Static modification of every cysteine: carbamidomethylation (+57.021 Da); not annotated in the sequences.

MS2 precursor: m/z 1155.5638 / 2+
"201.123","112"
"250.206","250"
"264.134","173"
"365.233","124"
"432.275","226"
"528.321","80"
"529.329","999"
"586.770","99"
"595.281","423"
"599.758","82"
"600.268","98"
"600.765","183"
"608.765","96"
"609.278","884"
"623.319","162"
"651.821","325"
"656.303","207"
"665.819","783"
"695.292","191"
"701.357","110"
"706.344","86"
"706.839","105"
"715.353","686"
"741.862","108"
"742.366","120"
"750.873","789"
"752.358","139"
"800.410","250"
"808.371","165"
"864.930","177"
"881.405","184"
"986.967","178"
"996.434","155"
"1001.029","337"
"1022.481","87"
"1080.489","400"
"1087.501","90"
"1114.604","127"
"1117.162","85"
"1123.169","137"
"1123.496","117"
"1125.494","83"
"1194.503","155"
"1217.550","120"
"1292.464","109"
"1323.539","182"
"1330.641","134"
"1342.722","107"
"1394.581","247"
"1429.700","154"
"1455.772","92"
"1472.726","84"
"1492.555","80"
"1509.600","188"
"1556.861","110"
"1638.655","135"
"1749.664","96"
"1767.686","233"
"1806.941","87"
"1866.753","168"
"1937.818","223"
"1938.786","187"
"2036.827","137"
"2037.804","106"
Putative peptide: AAS[Phospho]PPSYTLDLGESQLAPPPSK[Label:2H(4)], probable, 85%
Mods: phosphorylation on S3 and a SILAC label on K22 | Monoisotopic mass: 2309.1130 Da | Share of listed intensity explained: 16% | Cleavages seen: 7 of 21 | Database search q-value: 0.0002 | Stretches of unproven order: A1-S3, S6-Y7, T8-L9, D10-L11, G12-A17, P19-K22
Annotation:
m/z 432.275: y4
m/z 529.329: y5
m/z 656.303: b7-H3PO4
m/z 1001.029: y19 2+
m/z 1114.604: y11
m/z 1342.722: y13
m/z 1556.861: y15
m/z 1806.941: y17

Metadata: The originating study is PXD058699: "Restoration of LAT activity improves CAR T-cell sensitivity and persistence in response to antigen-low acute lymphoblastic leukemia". organism=Homo sapiens. Recorded for this sample: strain: Jurkat (CD22BBz CAR clone) co-incubated with NALM6; material: cells; time: 15 min co-incubation; extract: phosphopeptides (TiO2 and Fe-NTA enrichment); fraction: high pH fraction 5. The proteins were cleaved with trypsin. Fragment spectra were generated by HCD and measured on Q Exactive HF-X.